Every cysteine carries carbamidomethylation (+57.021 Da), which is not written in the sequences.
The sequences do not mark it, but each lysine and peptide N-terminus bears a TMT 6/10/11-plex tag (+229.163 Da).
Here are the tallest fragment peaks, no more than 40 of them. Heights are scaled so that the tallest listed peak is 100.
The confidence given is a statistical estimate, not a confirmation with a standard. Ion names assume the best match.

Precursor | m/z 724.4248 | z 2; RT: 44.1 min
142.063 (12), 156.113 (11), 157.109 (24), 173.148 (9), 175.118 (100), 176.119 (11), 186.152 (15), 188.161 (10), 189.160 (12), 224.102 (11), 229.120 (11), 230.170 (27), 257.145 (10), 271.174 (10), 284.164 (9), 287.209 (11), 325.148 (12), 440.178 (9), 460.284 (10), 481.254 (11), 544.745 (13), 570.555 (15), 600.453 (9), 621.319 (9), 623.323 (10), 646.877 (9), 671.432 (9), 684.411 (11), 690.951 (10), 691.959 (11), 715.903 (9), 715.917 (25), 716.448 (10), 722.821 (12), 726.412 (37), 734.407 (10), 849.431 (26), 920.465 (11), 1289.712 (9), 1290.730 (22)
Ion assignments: y1+ 175.118, b3+ 621.319, b4+ 734.407, b5+ 849.431, y1-H2O+ 157.109, y2-NH3+ 271.174, prec-NH3++ 715.917, intact tag 230.170, y1+ 13C 176.119
Candidate: YNNLDIVVIR
How sure: good
Mods: only the fixed ones; Chemical formula: C63[13C]4H111N16[15N]O18; Mass error: -3.2 ppm; Explained intensity: 40%; Bonds covered: 4 of 9; Neutral mass: 1446.835 Da; Stretches of unproven order: Y1-N3, I6-I9

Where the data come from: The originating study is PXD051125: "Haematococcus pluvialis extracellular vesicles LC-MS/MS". Experimental condition: organism: Haematococcus pluvialis; material: extracellular vesicles from culture medium; treatment: high light (350 µmol/m2/s) and sodium acetate (45 mM) stress; extract: exosome protein extraction kit, tryptic peptides; method: TMT labelling, HPLC fractionation, LC-MS/MS. Proteins were subjected to digestion with trypsin.